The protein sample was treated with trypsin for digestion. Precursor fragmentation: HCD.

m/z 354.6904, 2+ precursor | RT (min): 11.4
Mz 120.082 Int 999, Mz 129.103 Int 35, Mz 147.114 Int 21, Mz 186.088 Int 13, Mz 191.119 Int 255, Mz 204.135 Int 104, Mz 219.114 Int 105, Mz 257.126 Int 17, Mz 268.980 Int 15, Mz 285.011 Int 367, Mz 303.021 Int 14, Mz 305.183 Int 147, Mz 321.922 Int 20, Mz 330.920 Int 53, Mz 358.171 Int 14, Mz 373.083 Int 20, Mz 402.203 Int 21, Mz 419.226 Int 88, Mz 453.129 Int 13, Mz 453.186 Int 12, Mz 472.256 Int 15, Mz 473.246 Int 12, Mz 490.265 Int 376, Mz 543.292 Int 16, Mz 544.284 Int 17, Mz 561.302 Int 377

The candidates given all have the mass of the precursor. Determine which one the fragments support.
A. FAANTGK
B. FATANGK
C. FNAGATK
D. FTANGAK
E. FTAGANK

A = FAANTGK.

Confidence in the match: confident
Peaks accounted for:
147.114	y1
204.135	y2
305.183	y3
419.226	y4
490.265	y5
561.302	y6
219.114	b2
129.103	y1-H2O
402.203	y4-NH3
472.256	y5-H2O
543.292	y6-H2O
191.119	a2
186.088	internal AN
257.126	internal AAN
358.171	internal AANT
120.082	imm F